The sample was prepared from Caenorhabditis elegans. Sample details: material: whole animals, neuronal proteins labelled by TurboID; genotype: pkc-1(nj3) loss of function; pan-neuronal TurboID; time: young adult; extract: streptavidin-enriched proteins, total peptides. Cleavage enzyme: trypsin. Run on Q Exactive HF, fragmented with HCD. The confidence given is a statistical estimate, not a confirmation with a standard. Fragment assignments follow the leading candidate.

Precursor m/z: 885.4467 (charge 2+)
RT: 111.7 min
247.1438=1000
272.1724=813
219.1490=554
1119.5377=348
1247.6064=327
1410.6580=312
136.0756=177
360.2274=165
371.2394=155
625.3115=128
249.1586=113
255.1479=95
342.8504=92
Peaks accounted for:
- 272.1724: y2
- 371.2394: y3
- 1119.5377: y10
- 1247.6064: y11
- 1410.6580: y12
- 247.1438: b2
- 360.2274: b3
- 255.1479: y2-NH3
- 219.1490: a2
- 136.0756: immonium Y
Candidates, best first:
  FVLYQDENGGLYVPR	0.90
Modifications: none
Formula: C82H120N20O24
Precursor error: +0.2 ppm
Cleavages seen: 6 of 14
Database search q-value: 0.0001
Source protein: Transmembrane protein (nrsn-1, O61906)
Residues: 120-134
Organism: Caenorhabditis elegans
Observed mass: 1768.879 Da